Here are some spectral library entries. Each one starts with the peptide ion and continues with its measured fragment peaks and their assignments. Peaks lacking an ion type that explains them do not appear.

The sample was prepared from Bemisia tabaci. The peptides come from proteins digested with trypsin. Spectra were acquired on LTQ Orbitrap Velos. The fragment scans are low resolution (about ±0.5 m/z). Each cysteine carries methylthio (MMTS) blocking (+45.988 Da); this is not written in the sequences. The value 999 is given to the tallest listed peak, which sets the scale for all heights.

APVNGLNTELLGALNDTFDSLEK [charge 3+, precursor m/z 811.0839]
476.30 113 y4
562.06 218 b11(2+)
590.53 966 b12(2+)
626.05 999 b13(2+)
655.64 76 y12(2+)
682.61 358 b14(2+)
738.39 175 y6
797.05 80 b16(2+)
839.43 231 y7
840.42 123 y7 13C
847.30 116 b17(2+)
896.35 147 b9
912.14 184 b18-H2O(2+)
936.40 156 y8-H2O
954.36 215 y8
955.41 141 y8 13C
1009.33 315 b10
1010.50 175 b10 13C
1022.07 135 b20(2+)
1050.38 98 y9-H2O
1051.37 250 y9-NH3
1052.37 84 y9-NH3 13C
1068.35 585 y9
1069.44 492 y9 13C
1078.37 63 b21(2+)
1122.57 207 b11
1143.15 205 b22(2+)
1163.52 69 y10-H2O
1181.39 127 y10
1182.39 82 y10 13C
1250.59 211 b13
1251.56 138 b13 13C
1309.46 94 y12
How sure: firm

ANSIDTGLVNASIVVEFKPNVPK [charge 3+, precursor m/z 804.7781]
554.42 20 y5
754.47 30 b8-H2O
771.70 190 y14(2+)
821.19 291 y15(2+)
871.46 23 b9
877.74 121 y16(2+)
906.18 373 y17(2+)
956.66 305 y18(2+)
1005.27 93 y19-H2O(2+)
1014.16 999 y19(2+)
1070.73 237 y20(2+)
1114.27 244 y21(2+)
How sure: firm